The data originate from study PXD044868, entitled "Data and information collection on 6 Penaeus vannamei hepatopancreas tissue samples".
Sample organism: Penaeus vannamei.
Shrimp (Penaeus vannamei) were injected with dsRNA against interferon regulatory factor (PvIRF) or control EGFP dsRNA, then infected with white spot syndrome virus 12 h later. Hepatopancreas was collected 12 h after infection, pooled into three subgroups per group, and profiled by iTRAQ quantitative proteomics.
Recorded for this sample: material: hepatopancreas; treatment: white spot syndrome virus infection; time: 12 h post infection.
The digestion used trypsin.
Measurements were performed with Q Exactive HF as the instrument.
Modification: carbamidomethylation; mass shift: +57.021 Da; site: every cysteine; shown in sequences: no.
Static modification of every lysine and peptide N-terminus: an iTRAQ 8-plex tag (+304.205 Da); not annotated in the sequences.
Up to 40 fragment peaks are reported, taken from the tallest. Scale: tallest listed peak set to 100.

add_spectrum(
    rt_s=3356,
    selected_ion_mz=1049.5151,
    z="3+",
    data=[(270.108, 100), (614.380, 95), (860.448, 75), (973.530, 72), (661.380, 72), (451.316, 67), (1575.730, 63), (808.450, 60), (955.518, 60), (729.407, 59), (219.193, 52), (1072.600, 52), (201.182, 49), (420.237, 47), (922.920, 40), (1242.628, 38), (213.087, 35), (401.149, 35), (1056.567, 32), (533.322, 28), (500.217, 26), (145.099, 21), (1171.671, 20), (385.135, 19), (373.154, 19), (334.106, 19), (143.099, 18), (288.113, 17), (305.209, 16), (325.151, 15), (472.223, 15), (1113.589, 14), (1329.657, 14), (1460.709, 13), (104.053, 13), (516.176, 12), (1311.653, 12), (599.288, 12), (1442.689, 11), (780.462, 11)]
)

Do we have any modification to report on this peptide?
No modifications to list.

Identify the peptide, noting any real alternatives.
DLQFFTGESMDPDGMVVLMDYK
Assignment confidence: 99%
Could also be: nothing close

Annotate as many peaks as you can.
451.316 y1; 614.380 y2; 729.407 y3; 860.448 y4; 973.530 y5; 1072.600 y6; 1171.671 y7; 420.237 b1; 533.322 b2; 661.380 b3; 808.450 b4; 955.518 b5; 1056.567 b6; 1113.589 b7; 1242.628 b8; 1329.657 b9; 1460.709 b10; 1575.730 b11; 1311.653 b9-18; 1442.689 b10-18; 213.087 int DP; 270.108 int PDG; 334.106 int SMD; 385.135 int DPDG; 401.149 int PDGM; 500.217 int PDGMV; 599.288 int PDGMVV; 104.053 immonium M; 305.209 tag ion

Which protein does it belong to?
Translationally-controlled tumor protein homolog (C7M84_017393, A0A3R7SKF0), residues 160 to 181 (not unique: other genes encoding it, 1).

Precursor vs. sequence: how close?
Calc. m/z 1049.5163, error -1.2 ppm.

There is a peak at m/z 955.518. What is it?
Ion b5 is the peak at m/z 955.518: the first 5 residues (DLQFF), charge 1+.